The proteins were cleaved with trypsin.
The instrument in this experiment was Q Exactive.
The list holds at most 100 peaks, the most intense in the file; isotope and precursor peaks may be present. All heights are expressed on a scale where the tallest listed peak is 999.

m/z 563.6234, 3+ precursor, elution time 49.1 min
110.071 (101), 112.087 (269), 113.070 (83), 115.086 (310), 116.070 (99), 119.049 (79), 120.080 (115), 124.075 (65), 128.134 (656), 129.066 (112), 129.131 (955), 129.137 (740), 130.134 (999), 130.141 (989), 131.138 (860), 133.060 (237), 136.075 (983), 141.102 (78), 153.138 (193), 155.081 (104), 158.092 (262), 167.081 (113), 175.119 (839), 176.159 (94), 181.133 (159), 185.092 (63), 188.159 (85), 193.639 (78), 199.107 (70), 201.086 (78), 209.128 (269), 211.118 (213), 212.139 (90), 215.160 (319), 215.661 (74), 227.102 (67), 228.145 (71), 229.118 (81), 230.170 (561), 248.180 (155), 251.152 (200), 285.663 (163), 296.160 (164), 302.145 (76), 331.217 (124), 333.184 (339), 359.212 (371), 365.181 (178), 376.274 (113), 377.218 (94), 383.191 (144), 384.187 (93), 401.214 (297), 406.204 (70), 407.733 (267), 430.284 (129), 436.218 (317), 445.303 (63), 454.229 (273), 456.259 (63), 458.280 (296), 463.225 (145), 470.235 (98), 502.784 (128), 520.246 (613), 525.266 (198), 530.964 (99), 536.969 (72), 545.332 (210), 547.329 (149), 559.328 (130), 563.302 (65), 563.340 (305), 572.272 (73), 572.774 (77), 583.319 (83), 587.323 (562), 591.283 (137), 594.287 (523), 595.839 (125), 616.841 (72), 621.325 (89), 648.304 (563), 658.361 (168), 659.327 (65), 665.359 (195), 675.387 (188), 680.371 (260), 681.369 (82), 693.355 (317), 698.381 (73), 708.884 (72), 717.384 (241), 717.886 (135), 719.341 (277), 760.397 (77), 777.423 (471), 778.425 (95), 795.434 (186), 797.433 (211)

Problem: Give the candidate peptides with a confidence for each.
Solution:
* (tmt)-EVEARPPLS(ph)PER	very strong, 99%

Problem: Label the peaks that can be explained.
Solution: 112.087 Imm-R-NH3, 128.134 tag reporter, 129.131 tag reporter, 129.137 tag reporter, 130.134 tag reporter, 130.141 tag reporter, 131.138 tag reporter, 158.092 y1-NH3, 175.119 y1, 230.170 whole tag, 331.217 a1, 359.212 b1, 384.187 y3-NH3, 401.214 y3, 407.733 b5(2+), 430.284 a2, 456.259 b6(2+), 458.280 b2, 470.235 y4-H3PO4, 502.784 y9-H3PO4(2+), 530.964 p-H3PO4(3+), 559.328 a3, 583.319 y5-H3PO4, 587.323 b3, 595.839 b9-H3PO4(2+), 616.841 y11-H3PO4(2+), 658.361 b4, 680.371 y6-H3PO4, 681.369 y6-H3PO4 M+1, 693.355 b10(2+), 708.884 b11-H3PO4(2+), 777.423 y7-H3PO4, 778.425 y7-H3PO4 M+1, 797.433 b5-NH3

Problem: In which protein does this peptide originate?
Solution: Histone-lysine N-methyltransferase SETD1B (SETD1B, Q9UPS6), residues 1290 to 1301.